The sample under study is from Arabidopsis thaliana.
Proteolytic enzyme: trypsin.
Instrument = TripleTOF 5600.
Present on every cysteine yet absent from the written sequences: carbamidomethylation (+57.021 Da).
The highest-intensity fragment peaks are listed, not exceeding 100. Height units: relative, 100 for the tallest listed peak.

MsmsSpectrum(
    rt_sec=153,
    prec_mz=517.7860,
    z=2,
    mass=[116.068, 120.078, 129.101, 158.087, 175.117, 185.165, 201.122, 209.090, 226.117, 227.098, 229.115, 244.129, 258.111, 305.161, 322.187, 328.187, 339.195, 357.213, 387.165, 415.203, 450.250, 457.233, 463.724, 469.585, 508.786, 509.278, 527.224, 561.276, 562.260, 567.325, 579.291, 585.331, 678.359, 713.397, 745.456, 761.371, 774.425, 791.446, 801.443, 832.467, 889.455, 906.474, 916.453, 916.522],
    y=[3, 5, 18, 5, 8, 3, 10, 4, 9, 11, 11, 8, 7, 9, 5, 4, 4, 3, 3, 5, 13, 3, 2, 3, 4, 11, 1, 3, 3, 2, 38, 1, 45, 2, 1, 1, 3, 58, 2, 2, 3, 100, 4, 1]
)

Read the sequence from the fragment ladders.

Converting the precursor at m/z 517.7860 (2+) to neutral mass gives 1033.557 Da.

The y ions, taken from the C-terminus, build up from water plus a proton (19.018):
y1 175.117: +156.099 = R
y2 322.187: +147.070 = F
y3 450.250: +128.063 = Q
y4 579.291: +129.041 = E
y5 678.359: +99.068 = V
y6 791.446: +113.087 = L/I
y7 906.474: +115.028 = D
Remaining mass between the last y ion and MH+: 128.09 = K

The b ions, taken from the N-terminus, build up from a proton (1.007):
b2 244.129: +243.122 = a gap, perhaps D + K, or R + S
b3 357.213: +113.084 = L/I
b5 585.331: +228.118 = a gap, perhaps D + L/I, or E + V
MH+ less water exceeds the last b ion by 431.22, corresponding to a stretch of undetermined residues

KDLVEQFR matches; calculated mass 1033.556 Da. The mass differences alone cannot distinguish L from I.

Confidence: very high, 99%
Fragment ions:
imm. F: 120.078
y1: 175.117
b2-18: 226.117
b2: 244.129
internal EQ: 258.111
y2-17: 305.161
y2: 322.187
internal DLV: 328.187
b3: 357.213
y3: 450.250
internal DLVE: 457.233
precursor-18^2+: 508.786
precursor-17^2+: 509.278
y4-18: 561.276
y4-17: 562.260
y4: 579.291
b5: 585.331
y5: 678.359
y6-17: 774.425
y6: 791.446
y7-17: 889.455
y7: 906.474